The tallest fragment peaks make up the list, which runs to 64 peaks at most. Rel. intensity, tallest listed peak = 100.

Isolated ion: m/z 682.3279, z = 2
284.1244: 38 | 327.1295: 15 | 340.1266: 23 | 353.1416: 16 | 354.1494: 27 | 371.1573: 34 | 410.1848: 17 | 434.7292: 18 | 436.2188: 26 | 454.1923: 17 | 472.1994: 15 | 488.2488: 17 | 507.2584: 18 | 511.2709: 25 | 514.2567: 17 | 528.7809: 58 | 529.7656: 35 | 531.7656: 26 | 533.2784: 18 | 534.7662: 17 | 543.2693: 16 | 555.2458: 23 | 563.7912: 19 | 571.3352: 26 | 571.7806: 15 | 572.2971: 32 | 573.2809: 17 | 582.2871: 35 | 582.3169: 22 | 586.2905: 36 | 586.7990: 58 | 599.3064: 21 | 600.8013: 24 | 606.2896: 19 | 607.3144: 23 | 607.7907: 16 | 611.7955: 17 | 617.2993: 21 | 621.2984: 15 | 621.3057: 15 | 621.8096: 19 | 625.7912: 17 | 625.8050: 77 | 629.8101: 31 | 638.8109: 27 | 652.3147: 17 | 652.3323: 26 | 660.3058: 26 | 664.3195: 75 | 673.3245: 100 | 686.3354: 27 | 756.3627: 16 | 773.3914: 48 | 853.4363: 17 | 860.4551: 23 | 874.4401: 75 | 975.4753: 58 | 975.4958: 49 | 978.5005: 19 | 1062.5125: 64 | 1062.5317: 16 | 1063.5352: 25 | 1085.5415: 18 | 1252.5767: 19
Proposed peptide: [Acetyl]-ASTSTTIRSHSSS
Confidence: 0.99
Share of listed intensity explained: 44%
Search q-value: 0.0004
Neutral mass: 1362.641 Da
Stretches of unproven order: S9-S11
Fragment annotation: 284.1244 b3-H2O+, 371.1573 b4-H2O+, 472.1994 b5-H2O+, 488.2488 y9++, 531.7656 y10++, 573.2809 y11-H2O++, 582.2871 y11++, 586.2905 b11++, 617.2993 y12-NH3++, 621.2984 b12-NH3++, 625.8050 y12++, 629.8101 b12++, 660.3058 y6+, 673.3245 precursor-H2O++, 686.3354 b7-H2O+, 756.3627 y7-NH3+, 773.3914 y7+, 860.4551 b8+, 874.4401 y8+, 975.4753 y9+, 1062.5125 y10+

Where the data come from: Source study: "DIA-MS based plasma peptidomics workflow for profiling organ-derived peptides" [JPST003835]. Sample source (organism): Mus musculus. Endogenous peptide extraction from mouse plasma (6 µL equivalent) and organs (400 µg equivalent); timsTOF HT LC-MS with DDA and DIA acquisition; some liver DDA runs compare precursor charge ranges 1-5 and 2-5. The sample: material: liver; extract: endogenous peptide extract. Data were acquired on peptides that had not been treated with a protease. Which instrument? timsTOF HT.